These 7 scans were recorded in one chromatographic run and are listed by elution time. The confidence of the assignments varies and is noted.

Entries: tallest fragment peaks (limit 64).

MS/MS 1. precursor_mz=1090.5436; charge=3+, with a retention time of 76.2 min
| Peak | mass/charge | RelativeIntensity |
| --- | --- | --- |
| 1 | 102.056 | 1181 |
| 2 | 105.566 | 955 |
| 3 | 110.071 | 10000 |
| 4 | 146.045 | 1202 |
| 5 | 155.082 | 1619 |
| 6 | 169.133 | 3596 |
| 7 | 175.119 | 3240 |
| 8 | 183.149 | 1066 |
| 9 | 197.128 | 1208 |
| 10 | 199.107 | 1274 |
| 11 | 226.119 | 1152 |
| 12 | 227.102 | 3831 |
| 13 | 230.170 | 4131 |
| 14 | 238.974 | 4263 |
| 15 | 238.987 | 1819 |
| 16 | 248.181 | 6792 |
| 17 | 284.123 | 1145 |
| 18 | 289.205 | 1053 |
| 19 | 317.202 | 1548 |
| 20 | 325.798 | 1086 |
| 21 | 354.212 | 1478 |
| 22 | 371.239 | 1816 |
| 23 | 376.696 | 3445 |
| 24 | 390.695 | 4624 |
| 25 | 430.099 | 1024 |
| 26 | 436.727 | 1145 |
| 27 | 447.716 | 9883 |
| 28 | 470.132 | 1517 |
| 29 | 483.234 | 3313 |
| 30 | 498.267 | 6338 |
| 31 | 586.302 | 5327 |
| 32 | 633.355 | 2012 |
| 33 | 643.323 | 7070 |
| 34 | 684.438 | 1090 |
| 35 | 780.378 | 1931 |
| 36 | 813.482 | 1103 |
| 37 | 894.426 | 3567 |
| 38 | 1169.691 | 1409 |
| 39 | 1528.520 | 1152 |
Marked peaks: 175.119 -> y1 +R, 371.239 -> y3 +PV, 684.438 -> y6 +VTL, 813.482 -> y7 +E, 317.202 -> b1 +[TMT6plex]-S, 586.302 -> b4 +PGD, 643.323 -> b5 +G, 780.378 -> b6 +H, 390.695 -> b6++, 894.426 -> b7 +N, 447.716 -> b7++, 483.234 -> b8++ +A, 354.212 -> y3-NH3, 289.205 -> a1, 155.082 -> internal-PG, 169.133 -> internal-PV-CO, 197.128 -> internal-PV, 199.107 -> internal-PE-CO, 227.102 -> internal-PE, 284.123 -> internal-EGP, 430.099 -> internal-GEY[Phospho], 102.056 -> immonium E, 110.071 -> immonium H, 230.170 -> cleaved tag
Best hit: [TMT6plex]-SPGDGHNAPVEGPEGEY[Phospho]VELLEVTLPVR, 0.90
Cleavages seen: 10 of 27
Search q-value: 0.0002
Observed mass: 3268.609 Da

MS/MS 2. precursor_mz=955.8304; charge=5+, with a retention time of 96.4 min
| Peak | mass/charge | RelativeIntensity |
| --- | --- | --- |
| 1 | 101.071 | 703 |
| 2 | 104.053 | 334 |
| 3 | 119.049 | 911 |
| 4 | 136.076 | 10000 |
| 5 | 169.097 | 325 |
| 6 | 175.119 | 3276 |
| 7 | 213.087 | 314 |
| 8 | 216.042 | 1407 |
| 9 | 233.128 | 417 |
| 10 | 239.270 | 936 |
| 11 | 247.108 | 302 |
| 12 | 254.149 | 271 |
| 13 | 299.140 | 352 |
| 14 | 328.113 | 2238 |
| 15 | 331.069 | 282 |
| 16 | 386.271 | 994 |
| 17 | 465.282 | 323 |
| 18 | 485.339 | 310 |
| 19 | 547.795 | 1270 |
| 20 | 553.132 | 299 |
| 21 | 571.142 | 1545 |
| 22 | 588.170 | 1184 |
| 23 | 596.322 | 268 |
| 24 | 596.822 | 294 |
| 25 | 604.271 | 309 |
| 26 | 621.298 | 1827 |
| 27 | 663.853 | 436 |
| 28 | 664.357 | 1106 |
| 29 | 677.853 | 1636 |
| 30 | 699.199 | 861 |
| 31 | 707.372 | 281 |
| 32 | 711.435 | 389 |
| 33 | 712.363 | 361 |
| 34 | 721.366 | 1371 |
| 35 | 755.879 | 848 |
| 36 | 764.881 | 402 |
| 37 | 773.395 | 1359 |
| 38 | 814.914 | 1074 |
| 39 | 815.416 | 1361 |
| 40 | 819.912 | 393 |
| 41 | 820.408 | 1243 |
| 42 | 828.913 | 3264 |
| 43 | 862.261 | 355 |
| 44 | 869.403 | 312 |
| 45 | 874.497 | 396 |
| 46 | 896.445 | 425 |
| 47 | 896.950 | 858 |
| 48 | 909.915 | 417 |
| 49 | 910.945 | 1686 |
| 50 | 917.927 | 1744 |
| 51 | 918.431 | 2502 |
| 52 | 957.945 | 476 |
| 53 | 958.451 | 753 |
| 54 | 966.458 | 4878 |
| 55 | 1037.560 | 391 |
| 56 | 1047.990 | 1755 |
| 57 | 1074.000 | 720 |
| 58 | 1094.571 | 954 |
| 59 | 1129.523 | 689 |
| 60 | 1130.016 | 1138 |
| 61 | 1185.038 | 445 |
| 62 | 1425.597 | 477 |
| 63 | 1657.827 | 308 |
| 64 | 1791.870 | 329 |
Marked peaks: 175.119 -> y1 +R, 621.298 -> y5, 869.403 -> y15++, 917.927 -> y16++ +P, 966.458 -> y17++ +P, 1047.990 -> y18++ +Y, 1129.523 -> y19++ +Y, 386.271 -> b1 +[TMT6plex]-R, 485.339 -> b2 +V, 711.435 -> b4 +PE, 874.497 -> b5 +Y, 1037.560 -> b6 +Y, 547.795 -> b7++ +G, 596.322 -> b8++ +P, 677.853 -> b9++ +Y, 721.366 -> b10++ +S, 764.881 -> b11++ +S, 828.913 -> b12++ +Q, 1074.000 -> b16++, 604.271 -> y5-NH3, 957.945 -> y17-NH3++, 1185.038 -> y20-NH3++, 712.363 -> b10-H2O++, 755.879 -> b11-H2O++, 819.912 -> b12-H2O++, 820.408 -> b12-NH3++, 169.097 -> internal-PA, 213.087 -> internal-PD, 254.149 -> internal-PGV, 328.113 -> internal-PDD, 571.142 -> internal-PDDY[Phospho], 699.199 -> internal-PDDY[Phospho]Q, 862.261 -> internal-PDDY[Phospho]QY, 101.071 -> immonium Q, 104.053 -> immonium M, 136.076 -> immonium Y, 216.042 -> immonium Y(ph), 596.822 -> b8++ isotope, 918.431 -> y16++ isotope, 958.451 -> y17-NH3++ isotope, 1130.016 -> y19++ isotope
Best hit: [TMT6plex]-RVPEYYGPYSSQYPDDY[Phospho]QYYPPGVRPESIC[Carbamidomethyl]SMPAYDR, 0.80 or [TMT6plex]-RVPEYYGPYSSQY[Phospho]PDDYQYYPPGVRPESIC[Carbamidomethyl]SMPAYDR, 0.10 or [TMT6plex]-RVPEYYGPYSSQYPDDYQY[Phospho]YPPGVRPESIC[Carbamidomethyl]SMPAYDR, 0.05
The peaks do not settle the modification site.
Observed mass: 4774.116 Da

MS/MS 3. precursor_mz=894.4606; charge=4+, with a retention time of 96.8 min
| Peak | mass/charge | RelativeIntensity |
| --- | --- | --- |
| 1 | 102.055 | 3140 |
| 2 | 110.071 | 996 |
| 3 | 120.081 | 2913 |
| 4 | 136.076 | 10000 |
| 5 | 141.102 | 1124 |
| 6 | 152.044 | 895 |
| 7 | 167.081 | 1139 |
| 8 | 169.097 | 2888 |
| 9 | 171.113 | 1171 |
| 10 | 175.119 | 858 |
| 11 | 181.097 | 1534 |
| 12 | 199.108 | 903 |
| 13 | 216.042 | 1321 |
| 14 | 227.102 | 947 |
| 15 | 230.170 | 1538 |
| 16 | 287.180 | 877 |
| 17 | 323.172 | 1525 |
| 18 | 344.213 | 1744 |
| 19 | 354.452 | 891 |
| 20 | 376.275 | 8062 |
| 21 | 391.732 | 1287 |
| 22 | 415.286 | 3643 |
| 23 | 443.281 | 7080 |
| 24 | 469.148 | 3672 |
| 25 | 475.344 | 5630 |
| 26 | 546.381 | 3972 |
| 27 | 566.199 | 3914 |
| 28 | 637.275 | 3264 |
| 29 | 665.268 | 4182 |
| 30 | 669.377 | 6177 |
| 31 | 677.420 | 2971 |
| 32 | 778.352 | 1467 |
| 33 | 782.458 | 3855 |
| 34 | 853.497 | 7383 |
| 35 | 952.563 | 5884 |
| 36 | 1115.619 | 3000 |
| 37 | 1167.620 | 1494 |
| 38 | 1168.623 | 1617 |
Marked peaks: 376.275 -> y1 +K[TMT6plex], 475.344 -> y2 +V, 546.381 -> y3 +A, 677.420 -> y4 +M, 1167.620 -> y8, 344.213 -> b1 +[TMT6plex]-N, 443.281 -> b2 +V, 669.377 -> b4 +PE, 782.458 -> b5 +I, 853.497 -> b6 +A, 952.563 -> b7 +V, 1115.619 -> b8 +Y, 415.286 -> a2, 141.102 -> internal-PA-CO, 169.097 -> internal-PA, 171.113 -> internal-AV, 181.097 -> internal-PT-H2O, 199.108 -> internal-PT, 227.102 -> internal-PE, 323.172 -> internal-PPQ, 469.148 -> internal-PQY[Phospho], 566.199 -> internal-PPQY[Phospho], 665.268 -> internal-PPQY[Phospho]V, 778.352 -> internal-PPQY[Phospho]VL, 102.055 -> immonium E, 120.081 -> immonium F, 136.076 -> immonium Y, 216.042 -> immonium Y(ph), 230.170 -> cleaved tag, 1168.623 -> y8 isotope
Best hit: [TMT6plex]-NVPEIAVYPAFEAPPQY[Phospho]VLPTYEMAVK[TMT6plex], 0.70 or [TMT6plex]-NVPEIAVY[Phospho]PAFEAPPQYVLPTYEMAVK[TMT6plex], 0.10 or [TMT6plex]-NVPEIAVYPAFEAPPQYVLPTY[Phospho]EMAVK[TMT6plex], 0.05
The peaks do not settle the modification site.
Observed mass: 3573.813 Da

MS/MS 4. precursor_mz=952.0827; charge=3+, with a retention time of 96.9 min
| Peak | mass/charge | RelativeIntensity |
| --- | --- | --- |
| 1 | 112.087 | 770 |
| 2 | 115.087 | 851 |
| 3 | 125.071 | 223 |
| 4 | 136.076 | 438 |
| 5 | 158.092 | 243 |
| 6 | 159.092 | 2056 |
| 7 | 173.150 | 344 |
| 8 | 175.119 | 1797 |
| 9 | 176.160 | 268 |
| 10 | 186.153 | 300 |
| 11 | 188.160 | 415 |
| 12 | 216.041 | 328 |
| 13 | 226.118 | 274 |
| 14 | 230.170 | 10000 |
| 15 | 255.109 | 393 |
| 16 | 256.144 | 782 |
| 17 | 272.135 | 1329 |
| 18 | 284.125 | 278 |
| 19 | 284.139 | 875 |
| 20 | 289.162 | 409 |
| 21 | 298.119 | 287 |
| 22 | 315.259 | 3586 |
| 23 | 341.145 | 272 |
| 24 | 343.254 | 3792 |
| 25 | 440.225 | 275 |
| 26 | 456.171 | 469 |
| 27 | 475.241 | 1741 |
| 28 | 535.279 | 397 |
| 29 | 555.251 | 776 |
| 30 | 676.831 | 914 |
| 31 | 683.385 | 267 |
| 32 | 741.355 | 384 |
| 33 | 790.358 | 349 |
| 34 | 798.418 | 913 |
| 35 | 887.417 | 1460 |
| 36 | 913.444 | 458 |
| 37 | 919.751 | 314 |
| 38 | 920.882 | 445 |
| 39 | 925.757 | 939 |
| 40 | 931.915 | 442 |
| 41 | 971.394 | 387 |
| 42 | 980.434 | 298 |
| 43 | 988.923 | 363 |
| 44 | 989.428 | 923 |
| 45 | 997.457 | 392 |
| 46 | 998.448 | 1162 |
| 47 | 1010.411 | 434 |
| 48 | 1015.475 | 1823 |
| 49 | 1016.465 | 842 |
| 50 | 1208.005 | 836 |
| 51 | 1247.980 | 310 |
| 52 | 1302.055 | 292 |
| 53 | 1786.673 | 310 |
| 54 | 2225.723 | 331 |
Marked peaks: 175.119 -> y1 +R, 289.162 -> y2 +N, 475.241 -> y3 +W, 790.358 -> y5 +WE, 887.417 -> y6 +P, 1015.475 -> y7 +Q, 971.394 -> y14++, 343.254 -> b1 +[TMT6plex]-L, 683.385 -> b4 +PQD, 798.418 -> b5 +D, 913.444 -> b6 +D, 535.279 -> b7++ +R, 676.831 -> b10++ +PAD, 741.355 -> b11++ +E, 158.092 -> y1-NH3, 272.135 -> y2-NH3, 997.457 -> y7-H2O, 998.448 -> y7-NH3, 1247.980 -> y19-NH3++, 315.259 -> a1, 226.118 -> internal-PQ, 256.144 -> internal-PW-CO, 284.125 -> internal-PAD, 284.139 -> internal-PW, 341.145 -> internal-PQD, 440.225 -> internal-DRPA, 456.171 -> internal-PQDD, 112.087 -> immonium R-NH3, 136.076 -> immonium Y, 159.092 -> immonium W, 216.041 -> immonium Y(ph), 230.170 -> cleaved tag
Best hit: [TMT6plex]-LPQDDDRPADEY[Phospho]DQPWEWNR, 0.99
Cleavages seen: 13 of 19
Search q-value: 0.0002
Observed mass: 2853.226 Da

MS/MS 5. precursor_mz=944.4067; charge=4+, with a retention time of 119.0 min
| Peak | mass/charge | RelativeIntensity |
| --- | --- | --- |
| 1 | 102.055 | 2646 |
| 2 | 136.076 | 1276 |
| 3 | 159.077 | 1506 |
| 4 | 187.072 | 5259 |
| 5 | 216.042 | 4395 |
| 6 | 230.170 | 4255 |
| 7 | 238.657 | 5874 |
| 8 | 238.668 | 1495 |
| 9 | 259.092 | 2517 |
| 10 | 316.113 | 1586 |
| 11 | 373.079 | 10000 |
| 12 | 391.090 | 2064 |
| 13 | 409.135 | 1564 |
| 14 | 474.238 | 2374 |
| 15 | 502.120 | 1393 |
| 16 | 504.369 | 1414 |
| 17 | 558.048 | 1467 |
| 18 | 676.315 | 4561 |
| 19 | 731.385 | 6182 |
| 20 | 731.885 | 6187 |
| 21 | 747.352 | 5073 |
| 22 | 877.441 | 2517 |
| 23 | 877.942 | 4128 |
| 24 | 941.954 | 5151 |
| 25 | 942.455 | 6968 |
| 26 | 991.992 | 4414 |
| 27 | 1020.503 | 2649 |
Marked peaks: 391.090 -> y2 +EY[Phospho], 474.238 -> b2 +[TMT6plex]-ED, 676.315 -> b4 +MA, 747.352 -> b5 +A, 731.385 -> b9++, 877.441 -> b11++ +YE, 941.954 -> b12++ +E, 373.079 -> y2-H2O, 502.120 -> y3-H2O, 159.077 -> internal-EG-CO, 187.072 -> internal-EG, 259.092 -> internal-EE, 316.113 -> internal-EGE, 102.055 -> immonium E, 136.076 -> immonium Y, 216.042 -> immonium Y(ph), 230.170 -> cleaved tag, 731.885 -> b9++ isotope, 877.942 -> b11++ isotope, 942.455 -> b12++ isotope
Best hit: [TMT6plex]-EDMAALEK[TMT6plex]DYEEVGVDSVEGEGEEEGEEY[Phospho], 0.90
Cleavages seen: 7 of 28
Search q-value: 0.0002
Observed mass: 3773.598 Da

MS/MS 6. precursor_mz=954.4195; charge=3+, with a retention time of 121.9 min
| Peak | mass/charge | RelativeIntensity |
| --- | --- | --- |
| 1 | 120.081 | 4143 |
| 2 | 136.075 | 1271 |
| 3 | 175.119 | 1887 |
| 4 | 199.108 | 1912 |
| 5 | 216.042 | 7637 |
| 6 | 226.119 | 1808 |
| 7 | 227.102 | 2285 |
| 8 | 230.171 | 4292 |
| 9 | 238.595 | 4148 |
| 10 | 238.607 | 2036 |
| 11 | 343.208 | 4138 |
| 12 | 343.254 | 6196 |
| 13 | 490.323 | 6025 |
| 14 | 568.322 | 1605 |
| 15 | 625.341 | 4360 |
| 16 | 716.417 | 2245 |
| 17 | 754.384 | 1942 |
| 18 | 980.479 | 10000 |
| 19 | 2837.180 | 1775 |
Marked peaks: 175.119 -> y1 +R, 343.208 -> y3 +PA, 568.322 -> y6 +PGA, 625.341 -> y7 +G, 754.384 -> y8 +E, 980.479 -> y10 +PE, 343.254 -> b1 +[TMT6plex]-L, 490.323 -> b2 +F, 716.417 -> b4 +PE, 199.108 -> internal-PE-CO, 226.119 -> internal-PGA, 227.102 -> internal-PE, 120.081 -> immonium F, 136.075 -> immonium Y, 216.042 -> immonium Y(ph), 230.171 -> cleaved tag
Best hit: [TMT6plex]-LFPEFDDSDY[Phospho]DEVPEEGPGAPAR, 0.75 or [TMT6plex]-LFPEFDDS[Phospho]DYDEVPEEGPGAPAR, 0.15
The peaks do not settle the modification site.
Observed mass: 2860.237 Da

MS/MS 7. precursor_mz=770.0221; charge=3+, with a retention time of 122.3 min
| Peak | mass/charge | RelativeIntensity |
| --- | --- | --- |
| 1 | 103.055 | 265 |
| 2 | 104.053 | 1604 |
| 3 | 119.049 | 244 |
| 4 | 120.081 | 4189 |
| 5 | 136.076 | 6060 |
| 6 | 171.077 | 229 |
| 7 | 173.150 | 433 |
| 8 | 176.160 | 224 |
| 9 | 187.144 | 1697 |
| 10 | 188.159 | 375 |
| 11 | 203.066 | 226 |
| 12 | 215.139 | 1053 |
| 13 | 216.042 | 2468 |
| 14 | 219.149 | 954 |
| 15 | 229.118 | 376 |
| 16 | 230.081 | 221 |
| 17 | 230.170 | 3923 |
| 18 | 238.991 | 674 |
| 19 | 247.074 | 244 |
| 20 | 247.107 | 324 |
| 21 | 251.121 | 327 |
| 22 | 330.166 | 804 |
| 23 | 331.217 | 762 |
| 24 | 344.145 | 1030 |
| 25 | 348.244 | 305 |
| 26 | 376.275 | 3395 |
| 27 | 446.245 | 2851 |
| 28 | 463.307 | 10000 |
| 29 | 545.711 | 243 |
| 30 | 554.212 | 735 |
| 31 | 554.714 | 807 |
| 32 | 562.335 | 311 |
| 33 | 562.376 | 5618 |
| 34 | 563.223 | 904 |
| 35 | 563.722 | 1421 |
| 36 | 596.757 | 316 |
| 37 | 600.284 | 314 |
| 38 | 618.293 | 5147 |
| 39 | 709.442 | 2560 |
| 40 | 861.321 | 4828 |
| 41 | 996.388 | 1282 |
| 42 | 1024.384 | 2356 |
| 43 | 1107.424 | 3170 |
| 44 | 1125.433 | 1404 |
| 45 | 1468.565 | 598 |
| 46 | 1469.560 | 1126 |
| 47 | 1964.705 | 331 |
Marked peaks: 376.275 -> y1 +K[TMT6plex], 463.307 -> y2 +S, 562.376 -> y3 +V, 709.442 -> y4 +F, 331.217 -> b1 +[TMT6plex]-T, 446.245 -> b2 +D, 618.293 -> b4 +GD, 861.321 -> b5 +Y[Phospho], 1024.384 -> b6 +Y, 1125.433 -> b7 +T, 1468.565 -> b10 +LDD, 600.284 -> b4-H2O, 1107.424 -> b7-H2O, 996.388 -> a6, 187.144 -> internal-TL-CO, 215.139 -> internal-TL, 229.118 -> internal-LD, 247.074 -> internal-DM, 330.166 -> internal-TLD, 344.145 -> internal-LDD, 104.053 -> immonium M, 120.081 -> immonium F, 136.076 -> immonium Y, 216.042 -> immonium Y(ph), 230.170 -> cleaved tag
Best hit: [TMT6plex]-TDGDY[Phospho]YTLDDMFVSK[TMT6plex], 0.99
Cleavages seen: 11 of 14
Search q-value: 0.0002
Observed mass: 2307.044 Da

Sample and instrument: Source organism: Homo sapiens. Sample conditions: material: epithelial cells; health: HER2-positive breast cancer; extract: phosphotyrosine immunoprecipitation and IMAC phosphopeptide enrichment. The digest was prepared with trypsin. Instrument used: Q Exactive. Fragmentation used: HCD.